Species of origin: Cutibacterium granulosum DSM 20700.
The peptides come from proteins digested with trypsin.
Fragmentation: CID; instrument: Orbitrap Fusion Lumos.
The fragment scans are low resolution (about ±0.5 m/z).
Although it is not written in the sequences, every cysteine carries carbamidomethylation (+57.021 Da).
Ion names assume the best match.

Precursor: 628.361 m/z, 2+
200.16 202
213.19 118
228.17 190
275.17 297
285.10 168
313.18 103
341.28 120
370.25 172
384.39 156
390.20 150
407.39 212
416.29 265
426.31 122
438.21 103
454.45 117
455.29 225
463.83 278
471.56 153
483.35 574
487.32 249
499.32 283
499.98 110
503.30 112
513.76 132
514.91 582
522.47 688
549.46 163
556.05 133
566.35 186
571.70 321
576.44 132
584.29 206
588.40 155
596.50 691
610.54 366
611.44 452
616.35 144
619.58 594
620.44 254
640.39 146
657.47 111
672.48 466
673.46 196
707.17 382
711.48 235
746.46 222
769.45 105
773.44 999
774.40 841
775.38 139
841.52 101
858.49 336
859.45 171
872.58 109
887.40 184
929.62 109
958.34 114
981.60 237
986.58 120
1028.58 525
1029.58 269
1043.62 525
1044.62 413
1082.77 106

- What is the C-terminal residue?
  Residue: arginine (R).

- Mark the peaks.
  y(4) = 416.29 | y(5) = 487.32 | y(7) = 672.48 | y(8) = 773.44 | y(9) = 872.58 | y(10) = 929.62 | y(11) = 986.58 | y(12) = 1043.62 | y(12)^2 = 522.47 | b(2) = 213.19 | b(5) = 384.39 | b(6) = 483.35 | b(7) = 584.29 | b(9) = 769.45 | y(3)-H2O = 341.28 | b(7)-H2O = 566.35 | a(6) = 455.29 | precursor-H2O^2 = 619.58 | y(7)+i = 673.46 | y(12)+i = 1044.62

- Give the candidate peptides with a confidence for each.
  IVGGGVTGQAGALR (very strong)